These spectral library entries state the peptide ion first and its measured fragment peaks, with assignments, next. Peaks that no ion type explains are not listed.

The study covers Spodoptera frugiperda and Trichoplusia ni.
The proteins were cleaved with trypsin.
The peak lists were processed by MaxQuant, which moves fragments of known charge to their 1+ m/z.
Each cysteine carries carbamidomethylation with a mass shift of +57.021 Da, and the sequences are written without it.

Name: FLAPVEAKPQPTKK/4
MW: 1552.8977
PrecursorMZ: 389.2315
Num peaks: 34
120.081 100 imm F
129.103 90 y1-H2O
130.086 14 y1-NH3
141.102 7 internal-AP-CO
147.113 21 y1
157.133 11 internal-LA-CO
169.097 11 internal-AP
169.134 32 internal-PV-CO
185.128 4 internal-LA
197.129 6 internal-PV
200.139 10 internal-AK
201.123 14 internal-VE-CO
226.119 14 internal-PQ
229.117 6 internal-VE
233.165 45 a2
261.160 35 b2
275.208 7 y2
326.171 6 internal-PVE
327.204 19 internal-PTK
332.196 28 b3
349.716 4 y6(2+)
397.207 6 internal-APVE
449.281 4 y8(2+)
473.310 46 y4
513.801 19 y9(2+)
552.317 4 internal-PQPTK
611.864 5 y11(2+)
680.408 6 y6-H2O
698.421 84 y6
826.519 4 y7
897.549 5 y8
1008.590 35 y9-H2O
1125.664 24 y10
1222.716 31 y11
How sure: 99%

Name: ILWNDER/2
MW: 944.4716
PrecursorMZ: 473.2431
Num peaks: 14
159.092 10 imm W
175.119 5 y1
199.181 28 a2
227.176 6 b2
272.176 2 internal-LW-CO
300.171 2 internal-LW
304.162 25 y2
419.190 3 y3
516.205 3 y4-NH3
533.232 19 y4
702.286 11 y5-NH3
719.312 100 y5
815.370 1 y6-NH3
832.396 32 y6
How sure: 99%

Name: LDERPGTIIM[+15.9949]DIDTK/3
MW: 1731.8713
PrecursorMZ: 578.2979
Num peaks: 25
129.102 21 y1-H2O
147.113 26 y1
201.123 13 a2
229.119 9 b2
248.161 52 y2
263.071 6 internal-M[+15.9949]D
363.186 20 y3
385.198 9 b7(2+)
426.212 5 y7(2+)
476.274 22 y4
491.182 9 internal-M[+15.9949]DID
514.265 9 b4
591.300 34 y5
674.339 40 y6-CH4SO
738.335 76 y6
751.373 33 b7-H2O
769.387 75 b7
787.422 26 y7-CH4SO
851.422 44 y7
854.476 62 a8
882.469 100 b8
1257.620 10 b11
1440.773 25 y13-CH4SO
1504.775 41 y13
1619.797 73 y14
How sure: 99%

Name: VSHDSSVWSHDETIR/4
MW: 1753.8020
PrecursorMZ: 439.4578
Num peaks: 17
158.093 6 y1-NH3
159.092 66 imm W
159.114 9 a2
175.119 46 y1
225.099 49 internal-SH
253.093 31 internal-HD
322.115 11 internal-SHD-H2O
340.125 29 internal-SHD
389.250 10 y3
429.209 24 y7(2+)
513.738 29 y8-NH3(2+)
518.295 30 y4
595.248 34 b6-H2O
613.262 11 b6
633.320 100 y5
770.385 79 y6
857.414 64 y7
How sure: 99%

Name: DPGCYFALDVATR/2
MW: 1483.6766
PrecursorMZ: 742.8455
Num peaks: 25
120.081 3 imm F
133.043 4 imm C(cam)
136.076 5 imm Y
175.119 6 y1
185.092 18 a2
213.087 16 b2
218.061 4 internal-GC
252.098 6 b3-H2O
270.109 16 b3
315.112 11 internal-PGC
347.203 6 y3
402.145 10 a4
430.141 20 b4
446.270 31 y4
561.302 17 y5
593.204 6 b5
674.383 24 y6
685.330 4 y12(2+)
740.265 4 b6
745.422 72 y7
811.306 5 b7
892.493 100 y8
1055.554 97 y9
1215.584 35 y10
1272.616 45 y11
How sure: 99%